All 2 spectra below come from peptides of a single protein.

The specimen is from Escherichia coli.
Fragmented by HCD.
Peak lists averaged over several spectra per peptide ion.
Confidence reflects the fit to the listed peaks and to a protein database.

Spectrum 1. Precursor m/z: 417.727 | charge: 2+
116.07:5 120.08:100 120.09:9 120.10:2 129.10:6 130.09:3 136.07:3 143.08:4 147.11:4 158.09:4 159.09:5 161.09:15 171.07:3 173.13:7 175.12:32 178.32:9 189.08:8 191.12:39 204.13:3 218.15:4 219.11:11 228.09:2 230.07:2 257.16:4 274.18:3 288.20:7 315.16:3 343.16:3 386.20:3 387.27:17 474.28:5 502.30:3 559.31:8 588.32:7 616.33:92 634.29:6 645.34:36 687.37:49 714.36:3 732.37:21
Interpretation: FAGGDIVR
Confidence: high
Matched peaks: {"120.08": "immonium F", "616.33": "y6", "687.37": "y7", "191.12": "a2", "175.12": "y1", "387.27": "y3", "219.11": "b2", "559.31": "y5", "257.16": "y2-NH3", "158.09": "y1-NH3", "343.16": "internal GGDI", "502.30": "y4", "274.18": "y2", "230.07": "internal GGD"}

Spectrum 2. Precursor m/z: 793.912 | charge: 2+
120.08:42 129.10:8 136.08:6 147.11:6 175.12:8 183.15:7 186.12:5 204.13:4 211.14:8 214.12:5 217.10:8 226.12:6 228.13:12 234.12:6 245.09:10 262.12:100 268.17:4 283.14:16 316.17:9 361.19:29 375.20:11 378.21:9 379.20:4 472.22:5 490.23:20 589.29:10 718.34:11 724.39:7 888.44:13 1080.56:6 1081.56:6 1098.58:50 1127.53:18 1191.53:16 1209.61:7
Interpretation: FNVQPLGIEVN(deam)GNGK
Confidence: fairly high
Lower-ranked matches: FNVQPLGIEVNGN(deam)GK [very low]
Matched peaks, taking the likeliest candidate: {"262.12": "b2", "1098.58": "y11", "120.08": "immonium F", "361.19": "b3", "490.23": "y5", "888.44": "y9", "228.13": "internal VQ", "718.34": "y7", "375.20": "y4", "245.09": "b2-NH3", "589.29": "y6", "129.10": "y1-H2O", "211.14": "internal PL", "183.15": "internal PL-CO", "1209.61": "y12-NH3", "147.11": "y1", "1081.56": "y11-NH3", "226.12": "internal QP", "1080.56": "b10-NH3", "234.12": "a2", "186.12": "y2-H2O", "214.12": "internal NV", "472.22": "b4-NH3", "204.13": "y2", "268.17": "internal PLG"}

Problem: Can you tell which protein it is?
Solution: Glutamate synthase [NADPH] small chain (gltD, P09832).

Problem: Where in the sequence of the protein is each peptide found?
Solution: FNVQPLGIEVNGNGK (344-358), FAGGDIVR (440-447).

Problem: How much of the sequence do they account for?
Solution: 23 out of 472 residues (5%).